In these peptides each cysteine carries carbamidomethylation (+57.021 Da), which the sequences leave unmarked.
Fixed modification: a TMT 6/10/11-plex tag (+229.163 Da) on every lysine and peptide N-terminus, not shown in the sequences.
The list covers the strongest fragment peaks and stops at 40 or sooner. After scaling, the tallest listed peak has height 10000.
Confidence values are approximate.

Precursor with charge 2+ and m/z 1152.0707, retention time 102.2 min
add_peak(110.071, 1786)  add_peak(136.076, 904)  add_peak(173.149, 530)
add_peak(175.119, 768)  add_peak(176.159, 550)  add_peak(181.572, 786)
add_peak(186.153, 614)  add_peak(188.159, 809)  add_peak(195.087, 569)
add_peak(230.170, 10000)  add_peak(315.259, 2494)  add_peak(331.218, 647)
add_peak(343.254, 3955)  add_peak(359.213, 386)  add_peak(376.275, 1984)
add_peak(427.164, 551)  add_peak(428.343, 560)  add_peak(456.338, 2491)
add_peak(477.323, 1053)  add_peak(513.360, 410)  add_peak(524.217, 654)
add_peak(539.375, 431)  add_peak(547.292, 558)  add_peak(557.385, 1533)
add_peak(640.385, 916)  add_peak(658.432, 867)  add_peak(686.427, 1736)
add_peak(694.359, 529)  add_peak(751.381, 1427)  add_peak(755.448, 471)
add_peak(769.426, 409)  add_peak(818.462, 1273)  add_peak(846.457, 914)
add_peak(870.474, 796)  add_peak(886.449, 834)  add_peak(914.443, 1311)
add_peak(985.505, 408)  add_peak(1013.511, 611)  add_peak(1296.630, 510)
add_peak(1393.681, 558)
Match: LLTECPPM[Oxidation]MDTEYTK
Confidence in the match: 0.50
Close rivals: LLTECPPMM[Oxidation]DTEYTK (prob. 0.45)
From protein: Exportin-2 (Cse1l, Q9ERK4); Position in protein: 849-863; Organism: Mus musculus; Precursor neutral mass: 2302.127 Da
Fragment matches (best match):
add_peak(110.071, 1786)[none]  add_peak(136.076, 904)[Imm-Y]  add_peak(173.149, 530)[none]
add_peak(175.119, 768)[none]  add_peak(176.159, 550)[none]  add_peak(181.572, 786)[none]
add_peak(186.153, 614)[none]  add_peak(188.159, 809)[none]  add_peak(195.087, 569)[none]
add_peak(230.170, 10000)[intact tag]  add_peak(315.259, 2494)[a1+]  add_peak(331.218, 647)[none]
add_peak(343.254, 3955)[b1+]  add_peak(359.213, 386)[none]  add_peak(376.275, 1984)[y1+]
add_peak(427.164, 551)[none]  add_peak(428.343, 560)[a2+]  add_peak(456.338, 2491)[b2+]
add_peak(477.323, 1053)[y2+]  add_peak(513.360, 410)[none]  add_peak(524.217, 654)[none]
add_peak(539.375, 431)[b3-H2O+]  add_peak(547.292, 558)[none]  add_peak(557.385, 1533)[b3+]
add_peak(640.385, 916)[y3+]  add_peak(658.432, 867)[a4+]  add_peak(686.427, 1736)[b4+]
add_peak(694.359, 529)[none]  add_peak(751.381, 1427)[none]  add_peak(755.448, 471)[none]
add_peak(769.426, 409)[y4+]  add_peak(818.462, 1273)[a5+]  add_peak(846.457, 914)[b5+]
add_peak(870.474, 796)[y5+]  add_peak(886.449, 834)[none]  add_peak(914.443, 1311)[none]
add_peak(985.505, 408)[y6+]  add_peak(1013.511, 611)[none]  add_peak(1296.630, 510)[y9-CH4SO+]
add_peak(1393.681, 558)[y10-CH4SO+]

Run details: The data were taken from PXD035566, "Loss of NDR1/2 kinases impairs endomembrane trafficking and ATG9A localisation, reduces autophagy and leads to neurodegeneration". The biological source of the sample is Mus musculus. Sample details: strain: C57BL/6J background; material: hippocampus; time: postnatal day 20; extract: total proteome (phospho-enrichment flow-through), high-pH reversed-phase fraction; tmt mix: 5 control and 5 Ndr1/2 double knockout hippocampi; fraction: high-pH fraction 4. Digestion was done with trypsin. Instrument: Orbitrap Eclipse; fragmentation: HCD.